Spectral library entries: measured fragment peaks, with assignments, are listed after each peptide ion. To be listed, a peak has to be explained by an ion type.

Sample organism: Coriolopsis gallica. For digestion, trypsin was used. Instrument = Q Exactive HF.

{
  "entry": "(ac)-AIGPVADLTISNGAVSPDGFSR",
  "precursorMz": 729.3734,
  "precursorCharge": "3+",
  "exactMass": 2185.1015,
  "productMz": [173.128, 175.119, 185.093, 199.143, 201.123, 227.138, 339.662, 466.241, 480.281, 666.348, 678.320, 765.353, 779.430, 862.472, 864.425, 935.463, 992.475, 1193.554],
  "rel": [18, 57, 14, 85, 15, 22, 15, 64, 18, 38, 57, 100, 14, 31, 60, 17, 47, 25],
  "ion": ["internal IS-CO", "y1", "internal SP", "a2", "internal IS", "b2", "y6 2+", "y4", "b5", "b7", "y6", "y7", "b8", "b9-H2O", "y8", "y9", "y10", "y12"]
}
P(correct): 99%

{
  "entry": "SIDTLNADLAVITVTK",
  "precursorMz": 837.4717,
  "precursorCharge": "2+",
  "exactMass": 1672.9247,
  "productMz": [129.102, 147.113, 173.128, 189.087, 201.123, 217.082, 228.135, 248.160, 300.155, 312.154, 330.166, 347.230, 371.190, 399.188, 414.198, 417.199, 448.276, 561.359, 660.429, 731.467, 844.550, 959.576, 1030.615, 1144.659, 1257.738, 1473.820],
  "rel": [5, 6, 100, 9, 27, 15, 8, 24, 6, 12, 7, 10, 6, 8, 6, 6, 33, 30, 16, 23, 19, 29, 30, 40, 18, 11],
  "ion": ["y1-H2O", "y1", "a2", "internal DT-CO", "b2", "internal DT", "internal LN", "y2", "internal ADL", "internal IDT-H2O", "internal IDT", "y3", "internal ADLA", "b4-H2O", "internal LNAD", "b4", "y4", "y5", "y6", "y7", "y8", "y9", "y10", "y11", "y12", "y14"]
}
P(correct): 99%